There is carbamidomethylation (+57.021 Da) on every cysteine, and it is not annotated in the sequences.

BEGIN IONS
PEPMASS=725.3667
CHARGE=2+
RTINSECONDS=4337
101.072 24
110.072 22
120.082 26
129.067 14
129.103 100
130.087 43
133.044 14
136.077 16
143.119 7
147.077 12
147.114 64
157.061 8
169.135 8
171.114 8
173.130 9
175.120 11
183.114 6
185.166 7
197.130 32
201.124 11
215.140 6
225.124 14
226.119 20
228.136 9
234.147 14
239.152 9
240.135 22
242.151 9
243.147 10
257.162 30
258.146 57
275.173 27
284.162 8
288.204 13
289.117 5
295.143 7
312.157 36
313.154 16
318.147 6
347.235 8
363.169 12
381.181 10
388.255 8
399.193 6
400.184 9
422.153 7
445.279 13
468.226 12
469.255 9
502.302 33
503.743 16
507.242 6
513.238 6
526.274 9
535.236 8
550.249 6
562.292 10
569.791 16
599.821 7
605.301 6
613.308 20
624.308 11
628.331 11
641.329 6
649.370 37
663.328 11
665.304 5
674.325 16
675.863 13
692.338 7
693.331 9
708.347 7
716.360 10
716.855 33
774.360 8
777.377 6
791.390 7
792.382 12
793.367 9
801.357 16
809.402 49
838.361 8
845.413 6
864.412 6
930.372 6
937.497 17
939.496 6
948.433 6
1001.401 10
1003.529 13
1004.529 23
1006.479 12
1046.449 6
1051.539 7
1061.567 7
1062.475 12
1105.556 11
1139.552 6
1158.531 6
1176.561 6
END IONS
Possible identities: {"[Gln->pyro-Glu]-QISSNKCFGGLQK": 0.99}
Modifications: cyclisation to pyroglutamate on the N-terminus
Chemical formula: C62H100N18O20S
Calculated monoisotopic mass: 1448.7082 Da
Cleavages seen: 11 of 12
Source protein: S-formylglutathione hydrolase (ESD, P10768)
Protein's organism: Homo sapiens
Measured neutral mass: 1448.719 Da
Stretches of unproven order: Q1-I2
Ions assigned: 147.114 y1 | 275.173 y2 | 388.255 y3 | 445.279 y4 | 502.302 y5 | 649.370 y6 | 809.402 y7 | 937.497 y8 | 469.255 y8²⁺ | 1051.539 y9 | 526.274 y9²⁺ | 569.791 y10²⁺ | 613.308 y11²⁺ | 225.124 b2 | 312.157 b3 | 399.193 b4 | 513.238 b5 | 641.329 b6 | 801.357 b7 | 948.433 b8 | 1062.475 b10 | 129.103 y1-H2O | 130.087 y1-NH3 | 257.162 y2-H2O | 258.146 y2-NH3 | 792.382 y7-NH3 | 381.181 b4-H2O | 624.308 b6-NH3 | 1158.531 b11-NH3 | 197.130 a2 | 284.162 a3 | 716.360 precursor-H2O²⁺ | 716.855 precursor-NH3²⁺ | 143.119 GL-CO internal | 171.114 GL internal | 173.130 IS-CO internal | 183.114 IS-H2O internal | 201.124 IS internal | 228.136 GGL internal | 242.151 LQ internal | 243.147 NK internal | 289.117 SSN internal | 422.153 CFGG internal | 550.249 NKCF internal | 101.072 imm. Q | 120.082 imm. F | 133.044 imm. C(cam)

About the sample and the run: The sample analysed here came from Homo sapiens. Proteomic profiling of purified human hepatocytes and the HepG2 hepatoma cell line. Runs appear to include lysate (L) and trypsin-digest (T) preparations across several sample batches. Conditions of this sample: method: Q Exactive, LC-MS/MS. Digestion of the proteins employed trypsin. Tandem mass spectra were obtained by HCD.